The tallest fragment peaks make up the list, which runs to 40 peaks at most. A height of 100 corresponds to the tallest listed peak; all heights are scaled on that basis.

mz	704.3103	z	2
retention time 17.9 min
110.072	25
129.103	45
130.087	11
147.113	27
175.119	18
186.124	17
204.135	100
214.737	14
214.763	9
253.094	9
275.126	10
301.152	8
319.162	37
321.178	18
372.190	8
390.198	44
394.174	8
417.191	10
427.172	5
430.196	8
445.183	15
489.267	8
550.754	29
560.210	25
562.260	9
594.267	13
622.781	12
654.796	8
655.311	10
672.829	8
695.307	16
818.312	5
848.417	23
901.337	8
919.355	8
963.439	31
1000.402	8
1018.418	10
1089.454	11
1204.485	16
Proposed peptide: YGSHDGNSTVADGK
How sure: 0.99
Runners-up: none
Calculated monoisotopic mass: 1406.6062 Da | Error: -0.1 ppm | From protein: Protein Jumonji (Jarid2, Q62315) | Organism: Mus musculus | Measured neutral mass: 1406.606 Da
Ion assignments: 204.135 is y2, 129.103 is y1-H2O, 390.198 is y4, 319.162 is y3, 963.439 is y10, 550.754 is y11²⁺, 147.113 is y1, 110.072 is imm H, 560.210 is b5, 848.417 is y9, 186.124 is y2-H2O, 695.307 is p-H2O²⁺, 1204.485 is b12, 445.183 is b4, 594.267 is y12²⁺, 622.781 is y13²⁺, 130.087 is y1-NH3, 1089.454 is b11, 417.191 is a4, 1018.418 is b10, 253.094 is int HD, 919.355 is b9, 301.152 is y3-H2O, 489.267 is y5, 1000.402 is b10-H2O, 901.337 is b9-H2O, 372.190 is y4-H2O, 427.172 is b4-H2O, 818.312 is b8

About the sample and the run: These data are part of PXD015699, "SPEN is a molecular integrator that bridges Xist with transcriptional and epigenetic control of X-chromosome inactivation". In terms of species, the sample is from Mus musculus. Conditions of this sample: material: nuclear extract; extract: GFP-trap immunoprecipitate. Digest: trypsin. Which instrument and fragmentation? Q Exactive HF-X and HCD.